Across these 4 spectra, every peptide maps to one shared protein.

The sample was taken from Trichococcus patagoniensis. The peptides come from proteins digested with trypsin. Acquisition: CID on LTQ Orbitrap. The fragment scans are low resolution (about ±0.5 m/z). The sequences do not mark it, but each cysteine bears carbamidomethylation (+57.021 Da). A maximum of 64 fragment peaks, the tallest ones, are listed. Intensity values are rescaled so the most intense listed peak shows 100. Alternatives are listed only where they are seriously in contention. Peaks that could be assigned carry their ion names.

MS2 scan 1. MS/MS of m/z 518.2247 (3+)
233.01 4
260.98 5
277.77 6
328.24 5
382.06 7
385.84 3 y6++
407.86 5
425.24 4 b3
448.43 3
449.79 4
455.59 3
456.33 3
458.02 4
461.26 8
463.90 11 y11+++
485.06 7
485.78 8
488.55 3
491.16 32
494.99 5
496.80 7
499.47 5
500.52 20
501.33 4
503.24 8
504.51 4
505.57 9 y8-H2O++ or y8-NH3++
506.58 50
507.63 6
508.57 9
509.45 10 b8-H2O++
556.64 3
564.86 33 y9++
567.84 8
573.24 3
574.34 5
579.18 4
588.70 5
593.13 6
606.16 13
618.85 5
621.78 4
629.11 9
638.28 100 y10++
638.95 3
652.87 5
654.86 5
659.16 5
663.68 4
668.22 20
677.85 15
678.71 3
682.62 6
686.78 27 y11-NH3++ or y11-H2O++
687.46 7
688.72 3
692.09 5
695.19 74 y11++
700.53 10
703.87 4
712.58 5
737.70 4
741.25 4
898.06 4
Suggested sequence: YNM(ox)TEQDHELEK, probability 99%

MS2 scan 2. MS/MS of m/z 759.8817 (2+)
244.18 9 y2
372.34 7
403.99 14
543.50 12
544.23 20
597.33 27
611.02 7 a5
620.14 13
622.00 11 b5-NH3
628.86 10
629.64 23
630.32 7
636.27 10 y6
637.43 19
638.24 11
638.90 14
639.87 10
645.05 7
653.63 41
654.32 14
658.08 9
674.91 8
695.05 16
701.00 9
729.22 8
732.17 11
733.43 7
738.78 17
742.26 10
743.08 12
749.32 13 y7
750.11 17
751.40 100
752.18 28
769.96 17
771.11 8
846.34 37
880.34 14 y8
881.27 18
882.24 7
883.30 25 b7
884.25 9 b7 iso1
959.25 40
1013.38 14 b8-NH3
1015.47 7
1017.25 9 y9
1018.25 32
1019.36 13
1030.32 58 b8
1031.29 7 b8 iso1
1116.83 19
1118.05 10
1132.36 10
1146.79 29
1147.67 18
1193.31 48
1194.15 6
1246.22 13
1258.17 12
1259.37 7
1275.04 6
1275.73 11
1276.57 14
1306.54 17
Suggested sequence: MLQEHMIFTGSPK, probability 99%

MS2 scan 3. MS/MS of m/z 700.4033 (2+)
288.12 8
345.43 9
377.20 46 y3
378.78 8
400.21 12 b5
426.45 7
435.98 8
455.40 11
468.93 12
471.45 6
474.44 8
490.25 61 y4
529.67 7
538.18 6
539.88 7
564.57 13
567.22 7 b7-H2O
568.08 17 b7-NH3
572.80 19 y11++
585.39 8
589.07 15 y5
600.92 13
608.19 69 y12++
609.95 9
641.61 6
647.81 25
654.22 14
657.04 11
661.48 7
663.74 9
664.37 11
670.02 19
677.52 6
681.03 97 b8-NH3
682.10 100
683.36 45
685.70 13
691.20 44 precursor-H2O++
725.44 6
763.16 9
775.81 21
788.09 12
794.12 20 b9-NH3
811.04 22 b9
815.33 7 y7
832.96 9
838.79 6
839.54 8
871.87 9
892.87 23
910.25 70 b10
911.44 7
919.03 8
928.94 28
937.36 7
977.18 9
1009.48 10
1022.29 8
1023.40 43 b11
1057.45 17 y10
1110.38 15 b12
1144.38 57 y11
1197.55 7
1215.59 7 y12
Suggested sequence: AIASGANILVLSDR, probability 99%

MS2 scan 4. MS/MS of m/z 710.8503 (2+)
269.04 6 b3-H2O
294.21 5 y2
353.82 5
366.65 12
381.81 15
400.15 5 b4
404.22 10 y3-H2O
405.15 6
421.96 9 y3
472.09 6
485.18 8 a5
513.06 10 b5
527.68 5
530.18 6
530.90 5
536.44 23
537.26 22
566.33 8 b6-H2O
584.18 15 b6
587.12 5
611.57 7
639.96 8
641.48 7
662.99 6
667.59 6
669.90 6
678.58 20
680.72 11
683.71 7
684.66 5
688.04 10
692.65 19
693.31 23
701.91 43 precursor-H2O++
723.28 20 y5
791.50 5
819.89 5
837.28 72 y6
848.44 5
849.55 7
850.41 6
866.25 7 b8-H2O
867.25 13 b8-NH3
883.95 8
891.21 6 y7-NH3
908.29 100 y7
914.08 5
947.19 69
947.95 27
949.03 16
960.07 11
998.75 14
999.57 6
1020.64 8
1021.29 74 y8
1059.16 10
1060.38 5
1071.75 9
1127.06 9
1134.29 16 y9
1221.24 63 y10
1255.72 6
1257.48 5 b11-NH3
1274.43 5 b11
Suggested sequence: AQSILANWDQM(ox)K, probability 99%

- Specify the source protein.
  Glutamate synthase (NADH) large subunit (C8U37_10539, A0A2T5IMV9).